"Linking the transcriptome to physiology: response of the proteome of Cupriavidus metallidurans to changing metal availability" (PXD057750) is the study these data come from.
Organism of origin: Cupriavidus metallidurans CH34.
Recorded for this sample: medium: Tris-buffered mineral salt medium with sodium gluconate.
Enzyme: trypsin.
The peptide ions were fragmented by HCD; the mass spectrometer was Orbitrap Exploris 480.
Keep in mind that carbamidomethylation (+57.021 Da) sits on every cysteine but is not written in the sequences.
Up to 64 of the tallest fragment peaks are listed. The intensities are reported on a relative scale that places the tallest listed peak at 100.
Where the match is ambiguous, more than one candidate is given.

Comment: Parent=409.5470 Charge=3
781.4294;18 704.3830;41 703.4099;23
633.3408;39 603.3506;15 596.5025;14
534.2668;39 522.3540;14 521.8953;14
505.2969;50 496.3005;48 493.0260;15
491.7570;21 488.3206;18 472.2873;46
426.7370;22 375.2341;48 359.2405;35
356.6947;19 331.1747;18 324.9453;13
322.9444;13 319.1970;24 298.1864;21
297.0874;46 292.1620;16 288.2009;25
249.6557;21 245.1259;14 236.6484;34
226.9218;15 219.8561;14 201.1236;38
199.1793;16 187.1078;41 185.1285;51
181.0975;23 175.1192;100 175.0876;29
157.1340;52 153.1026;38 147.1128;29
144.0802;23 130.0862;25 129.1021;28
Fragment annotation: 175.1192 [y1 +R]; 288.2009 [y2 +L]; 359.2405 [y3 +A]; 496.3005 [y4 +H]; 298.1864 [y5²⁺ +V]; 781.4294 [y7 +GE]; 491.7570 [y10²⁺ +GGS]; 245.1259 [b2 +FP]
First choice: FPGGSGEVHALR
Confidence: very high, 99%
Next best: nothing close
Elemental formula: C54H83N17O16
Calculated mass: 1225.6204 Da
Error: -1.0 ppm
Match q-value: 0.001
Protein's organism: Cupriavidus metallidurans